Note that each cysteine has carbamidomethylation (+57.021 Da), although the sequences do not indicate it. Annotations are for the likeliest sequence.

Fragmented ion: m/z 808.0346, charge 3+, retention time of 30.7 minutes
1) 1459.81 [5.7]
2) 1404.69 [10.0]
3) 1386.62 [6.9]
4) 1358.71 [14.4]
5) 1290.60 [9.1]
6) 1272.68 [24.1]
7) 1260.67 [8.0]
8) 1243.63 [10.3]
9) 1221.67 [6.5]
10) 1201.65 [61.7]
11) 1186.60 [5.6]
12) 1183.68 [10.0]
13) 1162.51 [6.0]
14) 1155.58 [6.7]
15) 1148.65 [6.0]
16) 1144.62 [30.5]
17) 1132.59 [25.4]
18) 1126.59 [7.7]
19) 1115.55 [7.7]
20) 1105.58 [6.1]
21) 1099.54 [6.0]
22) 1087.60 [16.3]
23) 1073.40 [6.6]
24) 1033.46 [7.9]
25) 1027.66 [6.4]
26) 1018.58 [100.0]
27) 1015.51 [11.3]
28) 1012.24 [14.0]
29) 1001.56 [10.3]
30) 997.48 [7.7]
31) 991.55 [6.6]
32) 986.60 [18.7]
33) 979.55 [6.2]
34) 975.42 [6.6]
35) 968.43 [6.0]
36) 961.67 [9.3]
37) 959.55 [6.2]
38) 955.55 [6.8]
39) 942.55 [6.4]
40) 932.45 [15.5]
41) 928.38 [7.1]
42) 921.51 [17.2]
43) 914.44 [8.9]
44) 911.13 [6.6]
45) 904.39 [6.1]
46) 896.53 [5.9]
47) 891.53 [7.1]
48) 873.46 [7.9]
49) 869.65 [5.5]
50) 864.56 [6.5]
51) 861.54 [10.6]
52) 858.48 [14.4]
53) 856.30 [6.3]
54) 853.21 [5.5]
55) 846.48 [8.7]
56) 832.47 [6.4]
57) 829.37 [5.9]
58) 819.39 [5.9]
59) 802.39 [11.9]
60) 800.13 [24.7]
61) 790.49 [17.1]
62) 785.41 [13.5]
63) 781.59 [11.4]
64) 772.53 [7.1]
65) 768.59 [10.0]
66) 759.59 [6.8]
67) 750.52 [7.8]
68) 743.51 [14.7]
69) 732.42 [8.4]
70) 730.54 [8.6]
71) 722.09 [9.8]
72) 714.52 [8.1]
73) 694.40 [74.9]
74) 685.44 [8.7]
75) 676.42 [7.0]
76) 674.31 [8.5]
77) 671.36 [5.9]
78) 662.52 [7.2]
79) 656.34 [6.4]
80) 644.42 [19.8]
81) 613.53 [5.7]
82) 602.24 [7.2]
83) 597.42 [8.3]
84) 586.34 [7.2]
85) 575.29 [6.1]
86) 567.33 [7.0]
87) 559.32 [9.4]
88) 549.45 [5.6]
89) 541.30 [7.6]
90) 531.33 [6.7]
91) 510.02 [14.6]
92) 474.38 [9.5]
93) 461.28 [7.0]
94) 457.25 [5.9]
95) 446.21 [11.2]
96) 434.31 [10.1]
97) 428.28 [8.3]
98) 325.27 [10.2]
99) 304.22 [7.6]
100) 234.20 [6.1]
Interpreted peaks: 234.20 (y2 +SK), 434.31 (y4 +AE), 597.42 (y5 +Y), 694.40 (y6 +P), 921.51 (y8 +LN), 461.28 (y8(2+)), 1018.58 (y9 +P), 510.02 (y9(2+)), 1132.59 (y10 +N), 1260.67 (y11 +Q), 446.21 (b5), 559.32 (b6 +I), 674.31 (b7 +D), 1033.46 (b10 +EET), 1162.51 (b11 +E), 1290.60 (b12 +Q), 1404.69 (b13 +N), 676.42 (y6-H2O), 790.49 (y7-H2O), 1001.56 (y9-NH3), 1115.55 (y10-NH3), 1243.63 (y11-NH3), 428.28 (b5-H2O), 541.30 (b6-H2O), 656.34 (b7-H2O), 785.41 (b8-H2O), 914.44 (b9-H2O), 1015.51 (b10-H2O), 1386.62 (b13-H2O), 531.33 (a6), 932.45 (b9 or y16(2+)), 802.39 (p-H2O(3+))
Candidate peptides:
* AASTDIDEETEQNPLNPYAESK, very strong
Elemental formula: C101H156N26O43
Calculated mass: 2421.0820 Da
Error: +0.0 ppm
Bonds covered: 12 of 21
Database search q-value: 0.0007
Observed mass: 2421.082 Da
Order taken from the database: A1-D5, E8-T10, L15-N16, A19-E20, S21-K22

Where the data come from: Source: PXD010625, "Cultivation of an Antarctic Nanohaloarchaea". The sample: run type: fraction series; organism: Candidatus Nanohaloarchaeum antarcticus with Halorubrum lacusprofundi (enrichment co-culture); material: cells (whole cell protein extract); extract: SDS-PAGE gel slice, in-gel trypsin digest; fraction: gel slice below 52 kDa. The protein sample was treated with trypsin for digestion. Acquired on Orbitrap Fusion Lumos. Fragment tolerance: 0.5 m/z.